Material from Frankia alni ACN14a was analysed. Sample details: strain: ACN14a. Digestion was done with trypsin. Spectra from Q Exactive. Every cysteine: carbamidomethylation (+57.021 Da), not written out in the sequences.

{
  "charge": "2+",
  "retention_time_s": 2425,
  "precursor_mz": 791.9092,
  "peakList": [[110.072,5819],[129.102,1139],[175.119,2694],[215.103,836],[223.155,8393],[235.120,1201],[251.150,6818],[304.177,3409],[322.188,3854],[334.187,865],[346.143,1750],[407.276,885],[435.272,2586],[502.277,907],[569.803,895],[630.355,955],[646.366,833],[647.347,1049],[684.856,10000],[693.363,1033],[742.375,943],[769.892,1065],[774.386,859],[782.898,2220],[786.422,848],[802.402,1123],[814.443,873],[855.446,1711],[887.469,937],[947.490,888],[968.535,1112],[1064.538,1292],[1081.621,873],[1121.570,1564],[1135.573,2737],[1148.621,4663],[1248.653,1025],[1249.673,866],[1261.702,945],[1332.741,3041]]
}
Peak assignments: [(175.12, "y1 +R"), (569.80, "y11²⁺"), (684.86, "y13²⁺ +MV"), (742.38, "y14²⁺ +D"), (215.10, "b2 +VD"), (346.14, "b3 +M"), (786.42, "y8-NH3"), (887.47, "y9-NH3"), (1121.57, "y11-NH3"), (782.90, "parent-H2O²⁺")]
Proposed sequence: VDMVSFTGSTGIGRR
Certainty: probable, 90%
Modifications: none | Formula: C66H111N21O22S | Calculated monoisotopic mass: 1581.7933 Da | Error: +6.6 ppm | Explained intensity: 27% | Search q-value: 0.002
Another precursor seems to contribute: HIALPAHDLLHAFK (2+, m/z 791.95): b2 251.15, b3 322.19, b4 435.27, y4 502.28, b8 855.45, b9 968.54, b10 1081.62, y10 1148.62, y11 1261.70, y12 1332.74